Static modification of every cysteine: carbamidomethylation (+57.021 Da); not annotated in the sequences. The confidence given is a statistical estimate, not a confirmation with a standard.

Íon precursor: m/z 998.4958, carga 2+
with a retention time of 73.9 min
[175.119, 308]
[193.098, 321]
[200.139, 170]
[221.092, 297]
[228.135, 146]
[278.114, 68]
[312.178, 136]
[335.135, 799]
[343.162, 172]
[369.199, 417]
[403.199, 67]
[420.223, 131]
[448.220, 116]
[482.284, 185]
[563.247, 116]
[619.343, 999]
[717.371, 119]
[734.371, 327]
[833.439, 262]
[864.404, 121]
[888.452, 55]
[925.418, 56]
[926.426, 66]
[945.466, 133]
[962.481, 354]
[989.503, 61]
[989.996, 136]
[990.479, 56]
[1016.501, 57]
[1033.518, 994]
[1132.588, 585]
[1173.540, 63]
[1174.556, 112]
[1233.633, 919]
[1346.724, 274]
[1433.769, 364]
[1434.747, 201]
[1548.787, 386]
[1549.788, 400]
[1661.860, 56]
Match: GYNIDSLTVAEVDHLGHR
Posterior probability: 0.99
Also possible: -
Error: -2.0 ppm | Explained intensity: 90% | Bonds covered: 16 of 17 | Protein match: Acetolactate synthase small subunit (Pden_2170, A1B418) | Residues: 53-70 | Order not shown by the fragments: G1-Y2
Fragment ions:
  175.119 y1
  193.098 a2
  200.139 int. NI-CO
  221.092 b2
  228.135 int. NI
  278.114 int. YN
  312.178 y2
  335.135 b3
  343.162 int. NID
  369.199 y3
  420.223 a4
  448.220 b4
  482.284 y4
  563.247 b5
  619.343 y5
  734.371 y6
  833.439 y7
  864.404 b8
  888.452 y16 2+
  945.466 b9-H2O
  962.481 y8
  989.503 precursor-H2O 2+
  989.996 precursor-H2O 2+ 13C
  1016.501 b10-H2O
  1033.518 y9
  1132.588 y10
  1233.633 y11
  1346.724 y12
  1548.787 y14
  1549.788 y14 13C
  1661.860 y15

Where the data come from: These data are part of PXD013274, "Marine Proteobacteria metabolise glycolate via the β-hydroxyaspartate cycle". Biological source: Paracoccus denitrificans PD1222. The study asks how marine Proteobacteria assimilate glyoxylate derived from glycolate, and proposes the β-hydroxyaspartate cycle. The proteome of Paracoccus denitrificans grown on glycolate was compared with growth on succinate, with four replicate cultures per carbon source. Conditions of this sample: strain: PD1222; material: cells; time: mid-exponential phase; extract: SDS lysate, tryptic peptides (SP3). The proteins underwent trypsin digestion. Instrument of acquisition: Q Exactive.